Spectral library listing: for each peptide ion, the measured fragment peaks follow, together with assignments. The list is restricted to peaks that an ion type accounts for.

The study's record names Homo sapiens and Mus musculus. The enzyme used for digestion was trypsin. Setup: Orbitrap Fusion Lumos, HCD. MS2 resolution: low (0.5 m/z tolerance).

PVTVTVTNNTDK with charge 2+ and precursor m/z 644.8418
(1092.75 0.30) "y10"
(791.42 0.15) "y7"
(692.33 0.34) "y6"
(635.74 0.66) "parent-18^2"
(498.44 0.13) "b5"
(480.31 0.13) "b5-18"
(397.35 0.26) "b4"
(379.39 0.24) "b4-18"
(298.33 0.42) "b3"
(280.27 0.17) "b3-18"
(262.31 0.18) "y2"
(197.25 0.56) "b2"
(169.18 1.00) "a2"
(147.30 0.10) "y1"
(129.17 0.22) "y1-18"
Estimated probability: 99%